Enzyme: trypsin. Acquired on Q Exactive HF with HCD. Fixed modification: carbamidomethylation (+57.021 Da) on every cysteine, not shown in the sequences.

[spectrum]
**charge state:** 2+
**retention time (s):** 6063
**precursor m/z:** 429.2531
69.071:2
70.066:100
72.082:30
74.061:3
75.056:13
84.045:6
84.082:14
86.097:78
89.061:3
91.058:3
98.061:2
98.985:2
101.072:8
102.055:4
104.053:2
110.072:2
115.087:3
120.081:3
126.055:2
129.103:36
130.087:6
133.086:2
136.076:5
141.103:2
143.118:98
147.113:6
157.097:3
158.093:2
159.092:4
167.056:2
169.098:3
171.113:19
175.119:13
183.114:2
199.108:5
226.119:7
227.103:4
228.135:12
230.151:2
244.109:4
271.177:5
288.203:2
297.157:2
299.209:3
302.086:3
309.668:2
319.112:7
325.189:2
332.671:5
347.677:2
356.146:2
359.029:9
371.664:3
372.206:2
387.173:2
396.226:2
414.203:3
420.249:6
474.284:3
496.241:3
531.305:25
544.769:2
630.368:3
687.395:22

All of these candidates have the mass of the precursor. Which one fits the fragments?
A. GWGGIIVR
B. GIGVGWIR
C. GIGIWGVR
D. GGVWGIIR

B - GIGVGWIR. The matched b and y ions number 2 for A, 8 for B, 5 for C and 2 for D.

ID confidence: 0.95
Fragment matches: imm(V) at 72.082, imm(L/I) at 86.097, internal-GV-CO at 129.103, a2 at 143.118, internal-GV at 157.097, y1-NH3 at 158.093, imm(W) at 159.092, b2 at 171.113, y1 at 175.119, b3 at 228.135, internal-GW at 244.109, y2-NH3 at 271.177, y2 at 288.203, prec-H2O^2 at 420.249, y3 at 474.284, y4 at 531.305, y5 at 630.368, y6 at 687.395